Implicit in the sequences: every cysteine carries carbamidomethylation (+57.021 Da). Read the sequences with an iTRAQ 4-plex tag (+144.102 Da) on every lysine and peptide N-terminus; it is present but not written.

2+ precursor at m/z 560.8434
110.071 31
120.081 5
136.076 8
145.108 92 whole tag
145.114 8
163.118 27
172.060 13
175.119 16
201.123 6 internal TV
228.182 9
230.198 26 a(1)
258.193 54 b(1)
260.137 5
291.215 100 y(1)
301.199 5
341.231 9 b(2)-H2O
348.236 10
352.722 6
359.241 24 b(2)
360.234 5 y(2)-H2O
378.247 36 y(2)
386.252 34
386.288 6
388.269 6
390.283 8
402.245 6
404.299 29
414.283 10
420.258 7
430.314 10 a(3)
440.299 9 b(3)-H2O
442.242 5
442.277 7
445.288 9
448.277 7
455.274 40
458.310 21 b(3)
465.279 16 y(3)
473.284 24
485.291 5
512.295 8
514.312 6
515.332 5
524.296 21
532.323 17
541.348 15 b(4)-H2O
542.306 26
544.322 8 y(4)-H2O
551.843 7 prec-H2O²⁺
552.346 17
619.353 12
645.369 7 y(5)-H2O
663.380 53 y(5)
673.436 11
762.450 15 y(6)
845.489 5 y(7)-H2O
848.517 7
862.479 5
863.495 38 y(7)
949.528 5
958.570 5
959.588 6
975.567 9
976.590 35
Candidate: ITVTPSSK (confidence 98%)
Modifications: only the fixed ones
Error: -1.8 ppm
Explained intensity: 51%
Cleavages seen: 6 of 7
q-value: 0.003
Organism: Mus musculus
Order taken from the database: T4-P5

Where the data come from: Species of origin: Mus musculus. Conditions of this sample: material: sperm; itraq mix: Cmtm4 knockout and wild type. Proteins were digested with trypsin. The measurements were made on Q Exactive.